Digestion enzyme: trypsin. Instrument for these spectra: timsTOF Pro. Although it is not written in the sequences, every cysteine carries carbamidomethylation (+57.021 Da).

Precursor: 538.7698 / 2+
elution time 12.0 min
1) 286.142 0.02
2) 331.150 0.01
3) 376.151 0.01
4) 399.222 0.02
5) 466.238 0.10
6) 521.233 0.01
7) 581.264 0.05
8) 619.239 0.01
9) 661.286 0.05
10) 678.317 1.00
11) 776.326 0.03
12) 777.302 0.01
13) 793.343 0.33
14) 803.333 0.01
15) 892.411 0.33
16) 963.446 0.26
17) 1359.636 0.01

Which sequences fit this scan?
IAVDPDYQR, 0.99

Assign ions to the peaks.
466.24 [y(3)]; 581.26 [y(4)]; 678.32 [y(5)]; 793.34 [y(6)]; 892.41 [y(7)]; 963.45 [y(8)]; 399.22 [b(4)]; 661.29 [y(5)-NH3]; 331.15 [y(5)-NH3^2]; 376.15 [int PDY]

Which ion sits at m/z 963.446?
m/z 963.446 is labelled y(8), which refers to the last 8 residues (AVDPDYQR), charge 1+.

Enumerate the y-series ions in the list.
y3, y4, y5, y6, y7 and y8.

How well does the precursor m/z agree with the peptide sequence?
Calc. m/z 538.7722, error -4.4 ppm.

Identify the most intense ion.
The ion at m/z 678.317 is y(5), corresponding to the last 5 residues (PDYQR), charge 1+.